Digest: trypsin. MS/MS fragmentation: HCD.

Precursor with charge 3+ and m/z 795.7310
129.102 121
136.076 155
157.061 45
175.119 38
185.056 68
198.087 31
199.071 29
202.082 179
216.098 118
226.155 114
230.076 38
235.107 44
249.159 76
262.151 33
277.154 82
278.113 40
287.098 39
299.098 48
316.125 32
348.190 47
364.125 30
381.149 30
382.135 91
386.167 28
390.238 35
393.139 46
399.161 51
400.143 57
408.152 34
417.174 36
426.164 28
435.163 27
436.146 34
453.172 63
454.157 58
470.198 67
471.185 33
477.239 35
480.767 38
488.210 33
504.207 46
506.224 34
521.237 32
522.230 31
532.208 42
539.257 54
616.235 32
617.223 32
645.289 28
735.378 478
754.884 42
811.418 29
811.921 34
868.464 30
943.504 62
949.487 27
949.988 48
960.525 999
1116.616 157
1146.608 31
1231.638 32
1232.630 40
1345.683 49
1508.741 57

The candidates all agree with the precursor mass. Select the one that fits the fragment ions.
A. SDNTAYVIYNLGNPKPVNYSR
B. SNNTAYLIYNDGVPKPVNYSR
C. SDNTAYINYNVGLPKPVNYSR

Chosen: B (SNNTAYLIYNDGVPKPVNYSR). Matches (b and y ions) = 6 for A, 17 for B and 6 for C.

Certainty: 99%
Explained peaks: 960.525 y8; 735.378 y6; 202.082 b2; 1116.616 y10; 136.076 imm Y; 216.098 int NT; 226.155 int PK; 277.154 int YL; 249.159 int YL-CO; 185.056 b2-NH3; 470.198 b5-H2O; 943.504 y8-NH3; 1508.741 y13; 400.143 b4-NH3; 539.257 y4; 399.161 b4-H2O; 1345.683 y12; 299.098 b3-NH3; 949.988 y16++ iso1; 348.190 int AYL; 393.139 int YND; 235.107 int AY; 754.884 y13++; 278.113 int YN; 287.098 int NDG; 230.076 int ND; 175.119 y1; 480.767 y8++; 417.174 b4; 390.238 int YLI; 811.921 y14++ iso1; 506.224 int IYND; 471.185 b5-NH3; 262.151 y2; 488.210 b5; 1231.638 y11; 316.125 b3; 198.087 int NT-H2O; 522.230 y4-NH3; 811.418 y14++; 386.167 int NDGV; 949.487 y16++